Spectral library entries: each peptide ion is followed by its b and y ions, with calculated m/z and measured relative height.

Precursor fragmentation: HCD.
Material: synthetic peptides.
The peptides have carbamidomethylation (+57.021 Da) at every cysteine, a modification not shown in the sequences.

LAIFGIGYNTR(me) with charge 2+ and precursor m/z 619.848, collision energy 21
185.128	26	b_2
189.135	2	y_1
290.182	3	y_2
298.213	47	b_3
404.225	8	y_3
445.281	19	b_4
471.246	18	y_8²⁺
502.302	30	b_5
527.788	62	y_9²⁺
563.306	6	y_10²⁺
567.289	19	y_4
615.386	35	b_6
624.310	100	y_5
672.408	8	b_7
737.394	24	y_6
794.416	87	y_7
835.471	4	b_8
941.484	83	y_8
949.514	1	b_9
1050.562	1	b_10
1054.568	14	y_9
1125.605	3	y_10

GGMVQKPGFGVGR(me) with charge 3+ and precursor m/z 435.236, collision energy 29
115.050	3	b_2
189.135	4	y_1
246.091	12	b_3
246.156	5	y_2
345.224	2	y_3
352.198	14	y_7²⁺
402.246	13	y_4
416.245	19	y_8²⁺
480.275	5	y_9²⁺
529.809	15	y_10²⁺
549.314	3	y_5
595.329	2	y_11²⁺
606.336	9	y_6
703.389	100	y_7
831.484	9	y_8

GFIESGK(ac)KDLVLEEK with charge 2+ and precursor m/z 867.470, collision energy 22
147.113	34	y_1
205.097	7	b_2
276.155	100	y_2
318.181	39	b_3
405.198	59	y_3
447.224	12	b_4
518.282	84	y_4
608.832	11	b_11²⁺
617.350	12	y_5
644.361	77	y_11²⁺
708.883	75	y_12²⁺
729.896	32	b_13²⁺
730.435	64	y_6
761.383	31	b_7
765.425	68	y_13²⁺
794.417	15	b_14²⁺
845.461	50	y_7
889.478	11	b_8
973.556	41	y_8
1004.505	51	b_9
1200.683	34	y_10
1216.657	67	b_11
1287.715	50	y_11
1329.741	51	b_12
1416.758	37	y_12
1458.784	84	b_13
1587.826	29	b_14

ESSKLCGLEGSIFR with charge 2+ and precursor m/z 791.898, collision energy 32
175.119	12	y_1
217.082	2	b_2
304.114	2	b_3
322.187	6	y_2
432.209	8	b_4
435.271	2	y_3
522.303	4	y_4
545.293	22	b_5
576.298	1	y_10²⁺
579.325	27	y_5
640.345	22	y_11²⁺
683.861	21	y_12²⁺
705.324	8	b_6
708.367	22	y_6
727.377	10	y_13²⁺
762.345	2	b_7
821.452	9	y_7
875.429	3	b_8
878.473	52	y_8
1004.472	2	b_9
1038.504	100	y_9
1148.525	1	b_11
1151.588	67	y_10
1279.683	5	y_11
1366.715	3	y_12
1408.678	1	b_13

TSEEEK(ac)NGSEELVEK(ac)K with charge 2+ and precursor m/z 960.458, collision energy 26
147.113	23	y_1
317.218	61	y_2
318.130	7	b_3
446.261	95	y_3
447.172	21	b_4
545.329	43	y_4
576.215	21	b_5
658.413	31	y_5
746.320	20	b_6
787.456	9	y_6
860.363	20	b_7
916.499	22	y_7
1003.531	11	y_8
1060.552	80	y_9
1174.595	100	y_10
1262.502	9	b_11
1344.701	48	y_11
1473.743	12	y_12

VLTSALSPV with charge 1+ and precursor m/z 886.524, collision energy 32
213.160	28	b_2
215.139	100	y_2
302.171	37	y_3
314.207	20	b_3
401.239	11	b_4
472.277	67	b_5
486.292	26	y_5
573.324	7	y_6
585.361	21	b_6
672.393	16	b_7
769.445	2	b_8

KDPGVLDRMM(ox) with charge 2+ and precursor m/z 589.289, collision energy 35
166.053	27	y_1
244.129	40	b_2
297.094	3	y_2
341.182	5	b_3
398.203	1	b_4
453.195	13	y_3
467.728	69	y_8²⁺
497.272	3	b_5
568.222	24	y_4
681.306	54	y_5
780.374	16	y_6
837.396	51	y_7
934.448	100	y_8
1049.475	13	y_9

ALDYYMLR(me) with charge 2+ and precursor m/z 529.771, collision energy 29
185.128	44	b_2
189.135	11	y_1
300.155	22	b_3
302.219	7	y_2
433.259	15	y_3
596.323	40	y_4
759.386	37	y_5
874.413	100	y_6
987.497	2	y_7

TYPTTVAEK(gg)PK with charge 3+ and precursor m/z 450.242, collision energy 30
147.113	8	y_1
244.166	51	y_2
265.118	22	b_2
343.695	5	y_5²⁺
362.171	2	b_3
486.303	38	y_3
542.803	28	y_9²⁺
564.266	6	b_5
615.346	40	y_4
663.335	3	b_6
686.383	100	y_5
785.452	27	y_6
886.499	42	y_7
987.547	24	y_8

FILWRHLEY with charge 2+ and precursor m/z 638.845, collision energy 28
182.081	5	y_1
261.160	44	b_2
311.124	5	y_2
374.244	8	b_3
424.208	3	y_3
427.245	14	b_6²⁺
452.227	2	y_6²⁺
483.787	20	b_7²⁺
508.769	47	y_7²⁺
548.309	79	b_8²⁺
560.323	1	b_4
561.267	6	y_4
565.311	15	y_8²⁺
716.424	10	b_5
717.368	17	y_5
853.483	28	b_6
903.447	51	y_6
966.567	21	b_7
1016.531	100	y_7
1095.610	4	b_8
1129.615	6	y_8

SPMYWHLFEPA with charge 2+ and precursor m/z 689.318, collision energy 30
185.092	8	b_2
187.108	100	y_2
316.133	3	b_3
401.671	3	b_6²⁺
458.213	3	b_7²⁺
479.196	3	b_4
531.756	2	y_8²⁺
596.268	3	b_9²⁺
665.275	2	b_5
802.334	8	b_6
899.441	2	y_7
915.418	10	b_7
1062.487	10	b_8
1191.529	20	b_9
1193.545	2	y_9